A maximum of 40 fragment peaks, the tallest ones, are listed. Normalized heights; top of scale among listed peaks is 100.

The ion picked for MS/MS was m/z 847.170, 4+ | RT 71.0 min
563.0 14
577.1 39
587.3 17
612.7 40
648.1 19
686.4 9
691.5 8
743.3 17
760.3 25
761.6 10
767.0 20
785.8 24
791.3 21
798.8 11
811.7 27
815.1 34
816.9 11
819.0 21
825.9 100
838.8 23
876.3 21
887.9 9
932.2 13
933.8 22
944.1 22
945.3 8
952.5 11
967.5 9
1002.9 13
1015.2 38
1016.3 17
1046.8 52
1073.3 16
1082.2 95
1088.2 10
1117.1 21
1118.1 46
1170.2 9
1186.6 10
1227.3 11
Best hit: [TMT6plex]-ELDVEEAHAASTEEK[TMT6plex]EAGVGN[Deamidated]GTC[Carbamidomethyl]APVR (95%)
Mods: a TMT 6/10/11-plex tag on the N-terminus, a TMT 6/10/11-plex tag on K15, deamidation on N21 and carbamidomethylation on C24
Theoretical neutral mass: 3384.6509 Da
Matched intensity: 53%
Backbone bonds with an ion: 15 of 27
Protein match: m7GpppX diphosphatase (DCPS, Q96C86)
Neutral mass: 3384.651 Da
Order not shown by the fragments: E1-D3, E14-A17, G20-N21, G22-R28
Interpreted peaks: 577.1 b(8)++; 612.7 b(9)++; 686.4 b(4)+; 691.5 b(11)++; 760.3 y(7)+; 785.8 b(18)+++; 815.1 b(5)+; 887.9 y(15)++; 932.2 y(9)+; 933.8 y(25)+++; 944.1 b(6)+; 945.3 b(6)+ iso1; 952.5 y(16)++; 1002.9 y(17)++; 1015.2 b(7)+; 1016.3 b(7)+ iso1; 1046.8 y(18)++; 1082.2 y(19)++; 1088.2 y(11)+; 1227.3 b(19)++

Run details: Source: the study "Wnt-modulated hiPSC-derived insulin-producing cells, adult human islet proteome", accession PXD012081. The sample material stems from Homo sapiens. Proteolytic enzyme: trypsin. The instrument in this experiment was Orbitrap Fusion; ions were fragmented by CID. MS2 resolution: low (0.5 m/z tolerance).